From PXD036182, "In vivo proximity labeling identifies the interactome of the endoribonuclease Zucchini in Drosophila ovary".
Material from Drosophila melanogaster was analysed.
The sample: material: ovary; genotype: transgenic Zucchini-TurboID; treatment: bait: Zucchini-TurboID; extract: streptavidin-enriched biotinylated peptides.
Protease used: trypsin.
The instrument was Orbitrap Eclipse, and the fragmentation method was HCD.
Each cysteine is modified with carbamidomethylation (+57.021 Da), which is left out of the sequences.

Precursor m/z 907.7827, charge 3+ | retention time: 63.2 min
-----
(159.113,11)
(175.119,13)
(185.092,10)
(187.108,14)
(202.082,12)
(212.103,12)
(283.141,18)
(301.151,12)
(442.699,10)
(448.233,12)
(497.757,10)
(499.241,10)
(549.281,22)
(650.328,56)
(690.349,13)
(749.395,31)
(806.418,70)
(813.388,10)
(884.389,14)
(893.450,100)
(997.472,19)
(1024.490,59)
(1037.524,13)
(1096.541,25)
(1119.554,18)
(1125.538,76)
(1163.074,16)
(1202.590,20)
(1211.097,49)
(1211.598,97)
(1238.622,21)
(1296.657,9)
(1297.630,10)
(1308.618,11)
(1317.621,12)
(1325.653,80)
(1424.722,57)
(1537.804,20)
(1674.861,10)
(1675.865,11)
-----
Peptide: VSNPSYGDLNHLVSLTMSGVTTCLR
Chance of being right: 99%
Lower-ranked matches: none
Chemical formula: C115H189N33O39S2 | Theoretical neutral mass: 2720.3262 Da | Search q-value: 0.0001 | Observed mass: 2720.326 Da | Residues whose order the peaks leave open: V1-S2, P4-Y6, G7-N10, C23-L24
Peak annotations: 175.119 (y1) | 448.233 (y3) | 549.281 (y4) | 650.328 (y5) | 749.395 (y6) | 806.418 (y7) | 893.450 (y8) | 1024.490 (y9) | 1125.538 (y10) | 1238.622 (y11) | 1325.653 (y12) | 1424.722 (y13) | 1537.804 (y14) | 1674.861 (y15) | 1037.524 (y19(2+)) | 1211.097 (y22(2+)) | 187.108 (b2) | 301.151 (b3) | 1308.618 (y12-17) | 1202.590 (y22-17(2+)) | 283.141 (b3-18) | 159.113 (a2) | 185.092 (int PS) | 202.082 (int SN) | 212.103 (int NP) | 1211.598 (y22(2+)+i) | 1675.865 (y15+i)